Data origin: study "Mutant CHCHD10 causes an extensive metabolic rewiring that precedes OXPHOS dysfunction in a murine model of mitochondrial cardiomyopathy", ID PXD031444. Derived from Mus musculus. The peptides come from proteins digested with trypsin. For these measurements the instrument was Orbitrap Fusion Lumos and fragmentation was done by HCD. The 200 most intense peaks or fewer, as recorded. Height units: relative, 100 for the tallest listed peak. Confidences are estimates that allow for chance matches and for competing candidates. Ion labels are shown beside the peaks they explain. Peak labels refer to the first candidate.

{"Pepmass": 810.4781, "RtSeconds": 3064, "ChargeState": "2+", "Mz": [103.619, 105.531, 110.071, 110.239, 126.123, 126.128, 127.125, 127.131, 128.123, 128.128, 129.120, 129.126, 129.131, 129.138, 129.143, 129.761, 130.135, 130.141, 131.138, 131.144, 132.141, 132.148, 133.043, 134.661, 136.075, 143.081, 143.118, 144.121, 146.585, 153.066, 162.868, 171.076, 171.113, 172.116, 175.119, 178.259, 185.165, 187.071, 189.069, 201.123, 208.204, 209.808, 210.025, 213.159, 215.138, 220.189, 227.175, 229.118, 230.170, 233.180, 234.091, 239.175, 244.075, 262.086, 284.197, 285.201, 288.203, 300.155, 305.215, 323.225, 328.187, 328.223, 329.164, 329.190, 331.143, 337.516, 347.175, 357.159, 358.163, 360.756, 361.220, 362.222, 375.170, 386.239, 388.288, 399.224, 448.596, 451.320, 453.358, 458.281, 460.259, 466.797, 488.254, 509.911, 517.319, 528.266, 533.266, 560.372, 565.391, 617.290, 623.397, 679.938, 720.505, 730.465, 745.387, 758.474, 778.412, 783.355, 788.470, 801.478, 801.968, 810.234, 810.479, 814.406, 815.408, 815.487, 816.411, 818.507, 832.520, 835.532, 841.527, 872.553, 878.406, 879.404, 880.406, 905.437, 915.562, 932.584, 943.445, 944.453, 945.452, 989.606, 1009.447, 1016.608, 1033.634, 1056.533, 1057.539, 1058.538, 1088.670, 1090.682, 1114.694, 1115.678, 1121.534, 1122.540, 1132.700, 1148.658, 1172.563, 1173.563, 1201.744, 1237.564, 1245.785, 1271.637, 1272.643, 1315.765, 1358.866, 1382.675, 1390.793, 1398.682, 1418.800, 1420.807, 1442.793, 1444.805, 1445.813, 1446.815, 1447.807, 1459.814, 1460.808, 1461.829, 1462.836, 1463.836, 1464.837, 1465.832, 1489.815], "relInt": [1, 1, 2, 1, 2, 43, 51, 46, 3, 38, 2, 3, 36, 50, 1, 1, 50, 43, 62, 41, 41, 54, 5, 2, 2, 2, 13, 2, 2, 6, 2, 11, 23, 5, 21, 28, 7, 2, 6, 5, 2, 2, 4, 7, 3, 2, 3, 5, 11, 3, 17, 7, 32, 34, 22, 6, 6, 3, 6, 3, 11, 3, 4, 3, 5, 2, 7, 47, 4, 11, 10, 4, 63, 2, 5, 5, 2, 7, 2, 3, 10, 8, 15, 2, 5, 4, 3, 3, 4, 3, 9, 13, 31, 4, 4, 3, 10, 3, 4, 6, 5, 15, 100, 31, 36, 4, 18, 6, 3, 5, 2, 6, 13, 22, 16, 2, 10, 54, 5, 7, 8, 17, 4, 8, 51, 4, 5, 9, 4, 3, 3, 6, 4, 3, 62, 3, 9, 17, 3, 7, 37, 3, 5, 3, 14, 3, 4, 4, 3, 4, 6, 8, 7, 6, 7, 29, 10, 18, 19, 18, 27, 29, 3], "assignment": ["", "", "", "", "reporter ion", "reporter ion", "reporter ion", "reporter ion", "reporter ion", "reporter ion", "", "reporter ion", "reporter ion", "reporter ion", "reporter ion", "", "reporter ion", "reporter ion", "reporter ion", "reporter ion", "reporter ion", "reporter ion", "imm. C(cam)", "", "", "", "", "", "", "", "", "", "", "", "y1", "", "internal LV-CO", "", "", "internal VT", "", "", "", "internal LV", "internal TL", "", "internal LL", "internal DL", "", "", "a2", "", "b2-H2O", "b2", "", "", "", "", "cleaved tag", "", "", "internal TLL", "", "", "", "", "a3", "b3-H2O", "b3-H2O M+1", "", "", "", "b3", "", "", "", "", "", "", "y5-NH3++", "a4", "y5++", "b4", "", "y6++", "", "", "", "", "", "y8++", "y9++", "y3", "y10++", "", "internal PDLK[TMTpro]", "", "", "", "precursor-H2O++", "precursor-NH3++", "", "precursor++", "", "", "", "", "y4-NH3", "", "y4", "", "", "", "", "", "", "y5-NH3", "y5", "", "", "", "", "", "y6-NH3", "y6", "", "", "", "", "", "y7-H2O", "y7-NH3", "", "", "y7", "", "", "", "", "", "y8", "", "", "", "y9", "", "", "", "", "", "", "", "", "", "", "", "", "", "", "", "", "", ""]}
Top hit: C[Carbamidomethyl]TLLVTPDLK[TMTpro]R (very high, 99%)
PTMs: carbamidomethylation on C1 and a TMTpro tag on K10; Chemical formula: C65[13C]7H127N17[15N]2O20S; Precursor error: +1.0 ppm; Intensity explained: 62%; Bonds covered: 9 of 10; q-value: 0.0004; Order taken from the database: L9-K10